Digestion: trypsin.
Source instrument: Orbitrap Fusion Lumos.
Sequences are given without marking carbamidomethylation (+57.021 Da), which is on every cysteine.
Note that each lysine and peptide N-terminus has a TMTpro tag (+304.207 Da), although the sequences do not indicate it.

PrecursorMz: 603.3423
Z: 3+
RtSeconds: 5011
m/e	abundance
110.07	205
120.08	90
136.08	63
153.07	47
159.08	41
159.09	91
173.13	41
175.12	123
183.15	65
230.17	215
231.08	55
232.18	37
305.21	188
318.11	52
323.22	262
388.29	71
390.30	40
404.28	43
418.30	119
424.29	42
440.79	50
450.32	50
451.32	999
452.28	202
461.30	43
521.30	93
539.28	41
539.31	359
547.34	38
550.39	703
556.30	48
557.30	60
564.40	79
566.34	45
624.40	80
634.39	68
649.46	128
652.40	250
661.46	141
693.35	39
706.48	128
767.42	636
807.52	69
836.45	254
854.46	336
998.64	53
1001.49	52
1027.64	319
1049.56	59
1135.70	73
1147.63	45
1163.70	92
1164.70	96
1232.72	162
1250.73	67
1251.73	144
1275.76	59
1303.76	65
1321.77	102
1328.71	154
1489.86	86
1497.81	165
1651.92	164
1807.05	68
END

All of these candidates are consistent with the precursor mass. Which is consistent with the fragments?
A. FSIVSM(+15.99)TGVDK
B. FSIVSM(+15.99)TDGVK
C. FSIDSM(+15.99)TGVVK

Candidate C. b and y ion matches: 5 for A, 5 for B and 12 for C.

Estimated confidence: 0.99
Peak labels:
y1 +K: 451.32
y2 +V: 550.39
y3 +V: 649.46
y4 +G: 706.48
y5 +T: 807.52
y7²⁺ +SM(+15.99): 521.30
b1 +F: 452.28
b2 +S: 539.31
b3 +I: 652.40
b4 +D: 767.42
b5 +S: 854.46
b6 +M(+15.99): 1001.49
b3-H2O: 634.39
b5-H2O: 836.45
a1: 424.29
a3: 624.40
int. TG: 159.08
immonium F: 120.08
whole tag: 305.21